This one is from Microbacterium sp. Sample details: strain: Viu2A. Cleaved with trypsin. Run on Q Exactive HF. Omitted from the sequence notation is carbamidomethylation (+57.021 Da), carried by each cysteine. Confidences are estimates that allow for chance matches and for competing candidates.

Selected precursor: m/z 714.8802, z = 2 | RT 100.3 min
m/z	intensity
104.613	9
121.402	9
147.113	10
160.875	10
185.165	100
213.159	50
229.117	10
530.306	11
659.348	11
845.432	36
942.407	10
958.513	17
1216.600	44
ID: LVEELWEHFVK (prob. 99%)
Mods: none; Elemental formula: C69H101N15O18; Calculated monoisotopic mass: 1427.7449 Da; Explained intensity: 88%; Backbone bonds with an ion: 6 of 10; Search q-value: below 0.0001; From protein: Lysine--tRNA ligase (lysS, A0ACD4B866); Location: 380-390
Annotated peaks:
| m/z | ion |
|---|---|
| 185.165 | a2 |
| 213.159 | b2 |
| 1216.600 | y9 |
| 845.432 | y6 |
| 958.513 | y7 |
| 530.306 | y4 |
| 659.348 | y5 |
| 229.117 | int(VE) |
| 147.113 | y1 |